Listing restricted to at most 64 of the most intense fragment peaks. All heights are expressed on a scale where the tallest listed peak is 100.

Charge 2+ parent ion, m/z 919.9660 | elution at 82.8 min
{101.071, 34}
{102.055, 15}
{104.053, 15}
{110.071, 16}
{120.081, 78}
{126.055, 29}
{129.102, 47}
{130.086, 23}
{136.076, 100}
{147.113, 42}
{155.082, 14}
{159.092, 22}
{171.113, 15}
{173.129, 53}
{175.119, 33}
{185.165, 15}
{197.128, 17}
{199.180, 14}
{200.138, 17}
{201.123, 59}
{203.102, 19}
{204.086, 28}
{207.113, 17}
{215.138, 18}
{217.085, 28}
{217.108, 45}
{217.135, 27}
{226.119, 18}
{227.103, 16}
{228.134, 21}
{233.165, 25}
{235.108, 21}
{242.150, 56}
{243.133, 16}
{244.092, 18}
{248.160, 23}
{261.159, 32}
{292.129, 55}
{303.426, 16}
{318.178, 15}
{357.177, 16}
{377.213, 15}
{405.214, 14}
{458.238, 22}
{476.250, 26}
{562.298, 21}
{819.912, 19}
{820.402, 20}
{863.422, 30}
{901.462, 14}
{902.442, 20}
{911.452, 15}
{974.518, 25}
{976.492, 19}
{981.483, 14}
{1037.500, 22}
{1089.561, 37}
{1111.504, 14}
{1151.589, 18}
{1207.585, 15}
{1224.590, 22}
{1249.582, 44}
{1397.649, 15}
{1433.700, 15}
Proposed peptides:
1. SILQDMGIKDVFDETK, 0.90
Modified residues: none | Molecular formula: C80H131N19O28S | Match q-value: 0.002 | Protein match: Serpin B12 (Serpinb12, Q9D7P9) | Location: 330-345 | Neutral mass: 1837.917 Da | Residues whose order the peaks leave open: S1-I2, L3-Q4, D5-M6, G7-I8, K9-E14
Ions assigned: 120.081 immonium F, 201.123 b2, 173.129 a2, 129.102 y1-H2O, 147.113 y1, 101.071 immonium Q, 248.160 y2, 130.086 y1-NH3, 819.912 y14++, 1151.589 y10, 357.177 int(LQD), 102.055 immonium E, 1397.649 y12, 911.452 precursor-NH3++, 104.053 immonium M, 981.483 y8

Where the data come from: Organisms in this study: Homo sapiens and Mus musculus. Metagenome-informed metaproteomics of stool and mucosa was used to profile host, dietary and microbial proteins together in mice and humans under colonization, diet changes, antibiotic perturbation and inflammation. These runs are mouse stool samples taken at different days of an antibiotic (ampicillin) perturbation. Proteolytic enzyme: trypsin. Fragmentation: HCD.